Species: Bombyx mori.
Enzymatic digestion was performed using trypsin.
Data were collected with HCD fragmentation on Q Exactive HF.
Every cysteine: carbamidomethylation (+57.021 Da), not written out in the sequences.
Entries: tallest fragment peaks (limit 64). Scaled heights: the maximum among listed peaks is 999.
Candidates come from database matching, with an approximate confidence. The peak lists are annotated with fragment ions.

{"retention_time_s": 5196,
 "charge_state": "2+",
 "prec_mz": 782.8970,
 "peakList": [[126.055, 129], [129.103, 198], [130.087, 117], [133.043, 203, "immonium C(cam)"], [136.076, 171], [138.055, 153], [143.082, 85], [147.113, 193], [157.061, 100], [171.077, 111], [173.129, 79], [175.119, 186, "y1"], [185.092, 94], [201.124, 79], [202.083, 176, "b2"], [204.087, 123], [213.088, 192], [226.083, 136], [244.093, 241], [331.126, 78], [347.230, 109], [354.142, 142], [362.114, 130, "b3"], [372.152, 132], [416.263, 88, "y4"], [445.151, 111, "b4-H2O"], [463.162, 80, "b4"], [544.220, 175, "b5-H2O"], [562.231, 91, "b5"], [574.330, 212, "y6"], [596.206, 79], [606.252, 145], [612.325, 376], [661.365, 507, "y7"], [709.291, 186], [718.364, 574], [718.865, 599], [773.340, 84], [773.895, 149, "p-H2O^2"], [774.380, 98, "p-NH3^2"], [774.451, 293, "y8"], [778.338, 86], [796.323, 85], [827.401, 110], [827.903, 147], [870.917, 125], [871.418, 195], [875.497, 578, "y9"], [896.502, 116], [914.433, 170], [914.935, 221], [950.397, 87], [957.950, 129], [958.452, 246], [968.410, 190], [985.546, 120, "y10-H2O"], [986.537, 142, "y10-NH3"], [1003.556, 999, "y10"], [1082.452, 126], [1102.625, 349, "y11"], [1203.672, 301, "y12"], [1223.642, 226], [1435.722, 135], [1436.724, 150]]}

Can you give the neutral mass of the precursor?
1563.779 Da. Working: subtract the proton mass 1.00728 from the m/z, then multiply by 2.

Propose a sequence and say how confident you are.
SNCTVQTLSGTGALR 99%
Probably mixed in: GGDGDHGISTANESSSSMPDPTEGHQNISLK (4+, m/z 782.10): y1 147.113, y3 347.230, b7 596.206, b8 709.291, b9 796.323, y8 896.502, b11 968.410, b12 1082.452, y11 1223.642, y13 1435.722